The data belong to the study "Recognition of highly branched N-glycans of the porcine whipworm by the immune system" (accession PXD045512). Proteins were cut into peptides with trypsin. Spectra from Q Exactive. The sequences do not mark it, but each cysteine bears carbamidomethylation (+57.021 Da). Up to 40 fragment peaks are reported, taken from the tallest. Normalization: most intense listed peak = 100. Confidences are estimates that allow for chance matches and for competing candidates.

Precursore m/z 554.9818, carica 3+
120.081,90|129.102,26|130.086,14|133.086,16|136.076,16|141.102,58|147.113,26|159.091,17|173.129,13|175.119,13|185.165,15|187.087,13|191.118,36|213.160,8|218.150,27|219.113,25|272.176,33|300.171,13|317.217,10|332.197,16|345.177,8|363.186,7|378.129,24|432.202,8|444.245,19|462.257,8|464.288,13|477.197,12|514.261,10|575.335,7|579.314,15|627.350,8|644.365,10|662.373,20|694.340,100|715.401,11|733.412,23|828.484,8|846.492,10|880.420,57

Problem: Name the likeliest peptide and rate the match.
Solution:
* AFLVASEVLASLVSEK: 99%

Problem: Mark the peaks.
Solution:
- imm F, 120.08
- y1-H2O, 129.10
- y1-NH3, 130.09
- y1, 147.11
- int(LV-CO), 185.17
- a2, 191.12
- int(LV), 213.16
- b2, 219.11
- b3, 332.20
- y3-H2O, 345.18
- y3, 363.19
- y4-H2O, 444.25
- y4, 462.26
- y5, 575.34
- y6-H2O, 644.37
- y6, 662.37
- y7-H2O, 715.40
- y7, 733.41
- y8-H2O, 828.48
- y8, 846.49

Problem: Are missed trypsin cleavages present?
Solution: Missed sites: 0.

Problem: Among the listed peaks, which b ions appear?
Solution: b2 and b3.

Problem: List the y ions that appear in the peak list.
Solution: y1, y3, y4, y5, y6, y7 and y8.